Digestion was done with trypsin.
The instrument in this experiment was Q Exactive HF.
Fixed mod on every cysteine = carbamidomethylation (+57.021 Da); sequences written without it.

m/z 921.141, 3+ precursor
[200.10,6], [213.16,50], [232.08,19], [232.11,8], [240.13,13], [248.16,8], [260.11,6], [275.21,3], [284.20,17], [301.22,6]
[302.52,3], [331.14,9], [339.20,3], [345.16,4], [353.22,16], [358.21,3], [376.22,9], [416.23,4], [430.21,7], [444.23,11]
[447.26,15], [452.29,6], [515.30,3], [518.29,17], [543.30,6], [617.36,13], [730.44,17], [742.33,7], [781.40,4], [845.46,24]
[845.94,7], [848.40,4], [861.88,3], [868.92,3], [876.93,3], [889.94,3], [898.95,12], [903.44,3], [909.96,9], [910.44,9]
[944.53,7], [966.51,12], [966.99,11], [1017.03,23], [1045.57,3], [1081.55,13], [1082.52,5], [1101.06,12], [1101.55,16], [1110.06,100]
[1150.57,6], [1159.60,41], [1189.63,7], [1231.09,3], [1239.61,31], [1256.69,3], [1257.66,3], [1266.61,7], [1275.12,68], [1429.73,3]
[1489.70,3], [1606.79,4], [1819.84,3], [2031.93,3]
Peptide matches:
  VIACVGETLEQRESGSTIDVVAAQTK	99%
Elemental formula: C115H197N33O43S
Theoretical neutral mass: 2760.3964 Da
Share of listed intensity explained: 75%
Cleavages seen: 18 of 25
Measured neutral mass: 2760.401 Da
Order not shown by the fragments: V1-I2, E10-Q11, R12-S14, G15-S16, D19-V20, T25-K26
Identified fragments:
[200.10,6] (int AQ), [213.16,50] (b2), [232.08,19] (int AC), [232.11,8] (int CV-CO), [240.13,13] (n/a), [248.16,8] (y2), [260.11,6] (int CV), [275.21,3] (n/a), [284.20,17] (b3), [301.22,6] (n/a)
[302.52,3] (n/a), [331.14,9] (int ACV), [339.20,3] (n/a), [345.16,4] (int IAC), [353.22,16] (n/a), [358.21,3] (y3-H2O), [376.22,9] (y3), [416.23,4] (y8++), [430.21,7] (n/a), [444.23,11] (b4)
[447.26,15] (y4), [452.29,6] (n/a), [515.30,3] (n/a), [518.29,17] (y5), [543.30,6] (b5), [617.36,13] (y6), [730.44,17] (n/a), [742.33,7] (n/a), [781.40,4] (y15++), [845.46,24] (n/a)
[845.94,7] (n/a), [848.40,4] (n/a), [861.88,3] (n/a), [868.92,3] (n/a), [876.93,3] (n/a), [889.94,3] (n/a), [898.95,12] (n/a), [903.44,3] (n/a), [909.96,9] (y17++), [910.44,9] (n/a)
[944.53,7] (y9), [966.51,12] (y18++), [966.99,11] (n/a), [1017.03,23] (y19++), [1045.57,3] (y10), [1081.55,13] (y20++), [1082.52,5] (n/a), [1101.06,12] (y21-H2O++), [1101.55,16] (y21-NH3++), [1110.06,100] (y21++)
[1150.57,6] (y22-H2O++), [1159.60,41] (y22++), [1189.63,7] (y12), [1231.09,3] (y23-NH3++), [1239.61,31] (y23++), [1256.69,3] (n/a), [1257.66,3] (n/a), [1266.61,7] (y24-NH3++), [1275.12,68] (y24++), [1429.73,3] (n/a)
[1489.70,3] (n/a), [1606.79,4] (n/a), [1819.84,3] (n/a), [2031.93,3] (n/a)